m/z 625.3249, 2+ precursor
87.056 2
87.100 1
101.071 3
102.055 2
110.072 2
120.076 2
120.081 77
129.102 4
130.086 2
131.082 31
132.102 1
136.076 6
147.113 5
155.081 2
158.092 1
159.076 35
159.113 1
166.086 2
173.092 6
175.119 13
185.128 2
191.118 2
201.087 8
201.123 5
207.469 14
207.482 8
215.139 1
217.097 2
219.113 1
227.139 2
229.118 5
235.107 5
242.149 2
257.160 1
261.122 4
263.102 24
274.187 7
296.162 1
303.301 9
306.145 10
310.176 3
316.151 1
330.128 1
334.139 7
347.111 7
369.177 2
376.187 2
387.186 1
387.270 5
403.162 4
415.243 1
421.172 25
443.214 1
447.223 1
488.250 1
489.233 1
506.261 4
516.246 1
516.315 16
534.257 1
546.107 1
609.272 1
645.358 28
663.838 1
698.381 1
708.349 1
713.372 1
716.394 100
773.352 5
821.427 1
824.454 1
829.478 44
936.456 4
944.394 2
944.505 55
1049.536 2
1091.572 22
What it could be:
  SAFDIAEELVR (0.99)
PTMs: none | Molecular formula: C55H88N14O19 | Mass error: +0.2 ppm | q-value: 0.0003 | Organism: Mus musculus | Order taken from the database: S1-A2
Peak labels:
102.055,imm E
120.081,imm F
131.082,a2
158.092,y1-NH3
159.076,b2
173.092,internal AE-CO
175.119,y1
185.128,internal IA
191.118,internal AF-CO
201.087,internal AE
201.123,internal DI-CO
219.113,internal AF
229.118,internal DI
235.107,internal FD-CO
257.160,y2-NH3
263.102,internal FD
274.187,y2
306.145,b3
330.128,internal AEE
334.139,internal AFD
376.187,internal FDI
387.270,y3
403.162,b4-H2O
415.243,y7++
421.172,b4
443.214,internal IAEE
447.223,internal AFDI
506.261,a5
516.246,b5-H2O
516.315,y4
534.257,b5
645.358,y5
698.381,y6-H2O
716.394,y6
829.478,y7
944.505,y8
1091.572,y9

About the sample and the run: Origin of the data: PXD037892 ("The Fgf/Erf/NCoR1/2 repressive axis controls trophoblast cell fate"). Species sampled: Mus musculus. Conditions of this sample: strain: TSGFP trophoblast stem cell line; material: trophoblast stem cells; genotype: Tbl1x-3xFlag overexpression; treatment: PD0325901; dose: 3 µM; extract: anti-FLAG co-immunoprecipitation of nuclear extract, on-bead digest; method: Q Exactive HF. Digest: trypsin. The peptide ions were fragmented by HCD.